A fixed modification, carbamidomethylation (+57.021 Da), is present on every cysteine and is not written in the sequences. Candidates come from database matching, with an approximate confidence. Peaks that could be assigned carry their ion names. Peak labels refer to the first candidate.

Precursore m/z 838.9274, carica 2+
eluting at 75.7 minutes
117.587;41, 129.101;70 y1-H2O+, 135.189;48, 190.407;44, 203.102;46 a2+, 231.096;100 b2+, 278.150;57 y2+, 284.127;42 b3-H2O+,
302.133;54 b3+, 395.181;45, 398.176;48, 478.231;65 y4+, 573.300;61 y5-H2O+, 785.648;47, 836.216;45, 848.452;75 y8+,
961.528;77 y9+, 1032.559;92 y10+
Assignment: TEATNQAITGVLAEMK (0.90)
Formula: C70H121N19O26S
Calculated monoisotopic mass: 1675.8451 Da
Error: -2.9 ppm
Cleavages seen: 7 of 15
Source protein: Putative Zn-dependent peptidase, M16 family (NITMOv2_4177, A0A0K2GIW3)
Organism: Nitrospira moscoviensis
Stretches of unproven order: T1-E2, T4-Q6, T9-L12, A13-E14, M15-K16

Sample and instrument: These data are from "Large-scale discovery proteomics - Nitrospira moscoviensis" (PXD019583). Sample: Nitrospira moscoviensis. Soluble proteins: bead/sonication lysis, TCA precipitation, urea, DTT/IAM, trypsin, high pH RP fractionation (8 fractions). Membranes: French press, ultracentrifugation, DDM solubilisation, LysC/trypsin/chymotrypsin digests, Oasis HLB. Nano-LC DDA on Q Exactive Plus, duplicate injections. Sample conditions: run type: fraction series; strain: M-1; genome: NZ_CP011801.1; material: cells; medium: NOB mineral salts medium with nitrite; setting: membrane bioreactor, steady state; extract: soluble protein fraction, high pH reversed-phase fractionated; fraction: high pH fraction 4. Digestion protease: trypsin.